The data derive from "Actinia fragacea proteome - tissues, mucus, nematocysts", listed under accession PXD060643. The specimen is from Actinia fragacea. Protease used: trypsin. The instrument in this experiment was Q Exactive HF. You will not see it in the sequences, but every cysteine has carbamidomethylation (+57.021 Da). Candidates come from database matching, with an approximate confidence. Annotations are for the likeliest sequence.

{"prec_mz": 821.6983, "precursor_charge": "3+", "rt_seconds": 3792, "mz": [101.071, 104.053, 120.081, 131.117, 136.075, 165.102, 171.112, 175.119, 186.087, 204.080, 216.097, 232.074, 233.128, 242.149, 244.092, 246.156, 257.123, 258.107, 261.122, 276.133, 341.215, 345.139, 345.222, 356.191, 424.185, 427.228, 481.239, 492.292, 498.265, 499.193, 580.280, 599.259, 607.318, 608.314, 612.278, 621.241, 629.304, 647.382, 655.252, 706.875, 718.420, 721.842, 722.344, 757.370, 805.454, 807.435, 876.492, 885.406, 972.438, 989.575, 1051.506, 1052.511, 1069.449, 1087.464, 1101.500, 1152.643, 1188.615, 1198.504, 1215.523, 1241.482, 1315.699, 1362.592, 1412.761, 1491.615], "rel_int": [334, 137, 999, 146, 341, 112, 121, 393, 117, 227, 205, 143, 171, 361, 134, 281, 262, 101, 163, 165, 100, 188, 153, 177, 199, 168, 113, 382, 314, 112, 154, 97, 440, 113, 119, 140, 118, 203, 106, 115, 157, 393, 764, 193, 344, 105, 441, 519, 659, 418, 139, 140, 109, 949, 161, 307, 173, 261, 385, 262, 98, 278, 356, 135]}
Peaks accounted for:
120.081  imm. F
1087.464  y9
722.344  y6
885.406  y7
607.318  y5
175.119  y1
1215.523  y10
492.292  y4
242.149  b2
136.075  imm. Y
101.071  imm. Q
498.265  b5
246.156  y2
1362.592  y11
257.123  int. NAA
1198.504  y10-NH3
216.097  int. QS
757.370  b7
345.139  int. SQE
356.191  b3
427.228  b4
276.133  int. FQ
1101.500  b10
345.222  y3
104.053  imm. M
244.092  int. QD
171.112  int. VA
612.278  b6-NH3
629.304  b6
186.087  int. NA
481.239  b5-NH3
1069.449  y9-H2O
258.107  int. QE
599.259  y10-H2O++
ID: LQNAAMQSQEFQDSYDDFVAR (0.99)
Monoisotopic mass: 2462.0809 Da; Precursor error: -3.2 ppm; Intensity explained: 61%; Backbone bonds with an ion: 16 of 20; Residues the ladder does not order: L1-Q2, S8-E10, D13-S14